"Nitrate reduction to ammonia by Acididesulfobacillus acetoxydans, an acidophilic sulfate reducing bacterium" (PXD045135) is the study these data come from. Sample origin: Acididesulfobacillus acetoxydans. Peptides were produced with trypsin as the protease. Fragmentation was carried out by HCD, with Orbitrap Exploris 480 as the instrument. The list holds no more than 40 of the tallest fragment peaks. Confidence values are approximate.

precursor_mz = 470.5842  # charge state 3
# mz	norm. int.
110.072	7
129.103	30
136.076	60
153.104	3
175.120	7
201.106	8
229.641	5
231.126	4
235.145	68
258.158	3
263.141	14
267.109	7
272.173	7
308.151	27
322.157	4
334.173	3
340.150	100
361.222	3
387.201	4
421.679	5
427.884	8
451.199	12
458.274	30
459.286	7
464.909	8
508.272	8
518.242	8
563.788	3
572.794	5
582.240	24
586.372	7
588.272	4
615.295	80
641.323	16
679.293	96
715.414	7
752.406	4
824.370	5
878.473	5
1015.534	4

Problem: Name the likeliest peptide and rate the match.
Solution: KHEHYEKPSVR
Confidence in the match: almost certain
Close rivals: none

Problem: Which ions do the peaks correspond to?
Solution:
ion	m/z
imm. H	110.072
imm. Y	136.076
y1	175.120
y4++	229.641
y3	361.222
y10+++	427.884
y4	458.274
p-NH3+++	464.909
y8++	508.272
y9-H2O++	563.788
y9++	572.794
y5	586.372
y10++	641.323
y6	715.414
b6	824.370
y7	878.473
y8	1015.534